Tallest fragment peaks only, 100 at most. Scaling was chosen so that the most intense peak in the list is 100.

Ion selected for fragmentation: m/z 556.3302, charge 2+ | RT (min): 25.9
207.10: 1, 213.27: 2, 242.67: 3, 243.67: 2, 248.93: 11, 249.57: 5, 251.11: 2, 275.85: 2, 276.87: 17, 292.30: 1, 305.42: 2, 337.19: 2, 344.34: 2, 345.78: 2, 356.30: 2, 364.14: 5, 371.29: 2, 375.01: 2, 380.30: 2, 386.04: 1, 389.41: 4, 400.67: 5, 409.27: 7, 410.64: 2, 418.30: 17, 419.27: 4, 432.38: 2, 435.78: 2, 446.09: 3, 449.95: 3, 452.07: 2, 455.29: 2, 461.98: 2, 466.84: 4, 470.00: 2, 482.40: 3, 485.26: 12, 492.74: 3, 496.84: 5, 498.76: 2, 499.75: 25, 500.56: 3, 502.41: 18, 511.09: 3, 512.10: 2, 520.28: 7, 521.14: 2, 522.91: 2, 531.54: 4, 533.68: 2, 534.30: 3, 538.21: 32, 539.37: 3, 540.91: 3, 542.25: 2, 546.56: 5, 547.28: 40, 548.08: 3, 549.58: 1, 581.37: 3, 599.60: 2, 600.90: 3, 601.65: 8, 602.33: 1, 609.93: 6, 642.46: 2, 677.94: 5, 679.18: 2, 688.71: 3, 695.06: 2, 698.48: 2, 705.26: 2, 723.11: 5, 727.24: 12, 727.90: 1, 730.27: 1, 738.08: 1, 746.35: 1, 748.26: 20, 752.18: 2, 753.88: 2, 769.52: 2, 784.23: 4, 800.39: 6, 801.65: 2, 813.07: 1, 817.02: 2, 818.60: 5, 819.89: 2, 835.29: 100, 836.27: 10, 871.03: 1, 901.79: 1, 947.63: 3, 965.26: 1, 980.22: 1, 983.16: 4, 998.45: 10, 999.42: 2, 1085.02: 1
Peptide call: IYSFVINKK
Confidence in the match: 0.99
Formula: C54H86N12O13
Calculated mass: 1110.6437 Da
Precursor error: +1.9 ppm
Intensity explained: 53%
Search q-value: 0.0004
Taxon: Trichococcus patagoniensis
Annotated peaks: a2 (248.93) | b2 (276.87) | b3 (364.14) | y7(2+) (418.30) | y4-NH3 (485.26) | y8(2+) (499.75) | y4 (502.41) | b4 (511.09) | precursor-H2O(2+) (547.28) | b6 (723.11) | y6 (748.26) | y7 (835.29) | y7 M+1 (836.27) | y8 (998.45) | y8 M+1 (999.42)

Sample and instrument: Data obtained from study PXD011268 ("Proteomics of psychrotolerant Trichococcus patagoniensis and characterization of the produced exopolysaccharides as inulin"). Sample: Trichococcus patagoniensis. Conditions of this sample: strain: DSM 18806T; material: cells; treatment: growth at 30 °C; extract: French press lysate, in-gel tryptic digest; fraction: gel slice b. Protease: trypsin. Acquired on LTQ Orbitrap with CID. MS2 resolution: low (0.5 m/z tolerance).